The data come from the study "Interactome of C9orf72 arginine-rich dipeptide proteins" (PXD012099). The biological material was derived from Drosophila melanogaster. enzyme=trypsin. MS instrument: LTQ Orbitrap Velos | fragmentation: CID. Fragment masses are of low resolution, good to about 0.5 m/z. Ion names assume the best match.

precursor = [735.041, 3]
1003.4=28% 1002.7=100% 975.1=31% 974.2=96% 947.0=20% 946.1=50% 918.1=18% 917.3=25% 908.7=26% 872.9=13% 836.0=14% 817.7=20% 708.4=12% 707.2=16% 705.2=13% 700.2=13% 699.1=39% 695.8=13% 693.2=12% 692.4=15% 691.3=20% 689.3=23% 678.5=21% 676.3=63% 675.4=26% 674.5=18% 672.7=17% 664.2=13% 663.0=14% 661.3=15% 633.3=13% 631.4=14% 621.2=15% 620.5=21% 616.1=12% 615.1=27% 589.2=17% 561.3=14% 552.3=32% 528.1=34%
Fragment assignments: {"y4": 561.3, "y5": 674.5, "y13++": 817.7, "y15++": 946.1, "y16++": 1002.7, "b5-H2O": 552.3}
Plausible peptides:
- AKLEQTLD(cam)ELEDSLEREK [5%]
- AKLEQTLDELE(cam)DSLEREK [5%]
- AKLEQTLDE(cam)LEDSLEREK [5%]
- AKLEQTLDELED(cam)SLEREK [5%]
Too few site-determining ions to place the modification firmly.